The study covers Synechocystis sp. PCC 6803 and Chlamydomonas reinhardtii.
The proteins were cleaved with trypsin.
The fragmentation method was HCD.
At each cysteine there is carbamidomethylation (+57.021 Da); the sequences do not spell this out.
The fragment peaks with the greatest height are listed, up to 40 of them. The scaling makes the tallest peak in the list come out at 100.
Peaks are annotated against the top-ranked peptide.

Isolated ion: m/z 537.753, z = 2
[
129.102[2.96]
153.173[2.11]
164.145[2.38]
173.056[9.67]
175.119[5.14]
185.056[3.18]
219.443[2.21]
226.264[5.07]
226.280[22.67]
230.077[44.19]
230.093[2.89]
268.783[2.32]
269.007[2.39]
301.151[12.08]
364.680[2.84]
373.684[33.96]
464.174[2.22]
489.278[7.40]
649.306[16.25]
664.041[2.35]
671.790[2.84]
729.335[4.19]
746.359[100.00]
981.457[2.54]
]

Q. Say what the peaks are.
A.
175.119: y1 +R
489.278: y5
649.306: y6 +C
746.359: y7 +P
373.684: y7^2
173.056: b2 +DG
230.077: b3 +G
729.335: y7-17
364.680: y7-18^2

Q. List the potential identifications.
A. DGGVPCGSAVR (high, 99%)

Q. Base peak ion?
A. m/z 746.359 = y7; the last 7 residues (PCGSAVR), charge 1+.

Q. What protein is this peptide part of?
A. Pherophorin domain-containing protein (CHLRE_06g258800v5, A0A2K3DMI5, Chlamydomonas reinhardtii), residues 939 to 949; it is shared, with other genes numbering 1.